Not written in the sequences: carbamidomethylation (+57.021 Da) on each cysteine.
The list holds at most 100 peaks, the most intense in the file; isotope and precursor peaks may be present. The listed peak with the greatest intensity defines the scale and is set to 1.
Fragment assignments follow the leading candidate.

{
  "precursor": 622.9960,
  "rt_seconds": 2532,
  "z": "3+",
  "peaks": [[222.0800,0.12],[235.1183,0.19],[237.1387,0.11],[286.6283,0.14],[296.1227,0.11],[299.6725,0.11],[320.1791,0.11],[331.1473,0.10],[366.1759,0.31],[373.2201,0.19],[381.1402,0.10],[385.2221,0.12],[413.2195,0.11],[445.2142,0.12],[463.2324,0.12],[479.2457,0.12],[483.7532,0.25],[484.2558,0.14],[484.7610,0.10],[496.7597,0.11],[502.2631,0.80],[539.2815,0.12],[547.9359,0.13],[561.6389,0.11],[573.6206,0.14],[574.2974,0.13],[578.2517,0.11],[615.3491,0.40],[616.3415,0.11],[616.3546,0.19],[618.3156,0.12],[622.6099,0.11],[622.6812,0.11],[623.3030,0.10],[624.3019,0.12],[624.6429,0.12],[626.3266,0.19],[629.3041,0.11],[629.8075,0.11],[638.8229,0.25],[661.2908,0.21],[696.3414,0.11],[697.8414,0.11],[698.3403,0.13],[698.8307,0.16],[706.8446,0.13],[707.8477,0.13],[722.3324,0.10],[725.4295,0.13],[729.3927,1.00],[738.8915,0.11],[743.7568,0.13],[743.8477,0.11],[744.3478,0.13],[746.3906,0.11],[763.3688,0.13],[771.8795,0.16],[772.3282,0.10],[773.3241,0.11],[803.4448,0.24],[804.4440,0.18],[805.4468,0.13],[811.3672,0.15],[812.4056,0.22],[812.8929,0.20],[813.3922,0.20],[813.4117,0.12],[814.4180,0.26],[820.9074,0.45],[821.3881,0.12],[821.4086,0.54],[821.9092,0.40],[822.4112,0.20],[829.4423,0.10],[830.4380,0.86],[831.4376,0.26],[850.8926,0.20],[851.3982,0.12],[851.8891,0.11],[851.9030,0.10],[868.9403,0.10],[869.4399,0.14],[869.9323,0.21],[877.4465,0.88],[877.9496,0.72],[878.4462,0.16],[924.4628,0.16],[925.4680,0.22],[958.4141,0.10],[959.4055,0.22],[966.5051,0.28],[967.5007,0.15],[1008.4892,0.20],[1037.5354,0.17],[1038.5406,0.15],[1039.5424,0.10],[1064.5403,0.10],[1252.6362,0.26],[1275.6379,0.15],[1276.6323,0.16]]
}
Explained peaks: {"373.2201": "y3", "502.2631": "y4", "615.3491": "y5", "729.3927": "y6", "830.4380": "y7", "1064.5403": "y9", "1275.6379": "y11", "706.8446": "y12^2+", "820.9074": "y14^2+", "877.4465": "y15^2+", "803.4448": "b7", "966.5051": "b8", "483.7532": "b8^2+", "1037.5354": "b9", "1252.6362": "b11", "484.2558": "y4-H2O", "629.8075": "y11-NH3^2+", "697.8414": "y12-H2O^2+", "698.3403": "y12-NH3^2+", "812.4056": "y14-NH3^2+", "868.9403": "y15-NH3^2+", "618.3156": "b11-NH3^2+", "235.1183": "internal HP", "366.1759": "internal VEH", "463.2324": "internal VEHP", "661.2908": "internal PNYATN", "616.3546": "y5 isotope", "804.4440": "b7 isotope", "805.4468": "b7 2nd isotope", "821.4086": "y14^2+ isotope", "821.9092": "y14^2+ 2nd isotope", "822.4112": "y14^2+ 3rd isotope", "831.4376": "y7 isotope", "869.4399": "y15-NH3^2+ isotope", "877.9496": "y15^2+ isotope", "878.4462": "y15^2+ 2nd isotope", "967.5007": "b8 isotope", "1038.5406": "b9 isotope", "1039.5424": "b9 2nd isotope", "1276.6323": "y11 isotope"}
Suggested sequence: ILVEHPNYATNIETPR [0.99]
Modifications: none; Share of listed intensity explained: 59%; Observed mass: 1865.966 Da; Residues the ladder does not order: V3-E4, P6-N7, T14-R16

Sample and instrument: Sample: Adineta vaga. Sample details: material: whole animal soluble protein extract. Proteins were proteolysed with trypsin. Recorded on timsTOF Pro.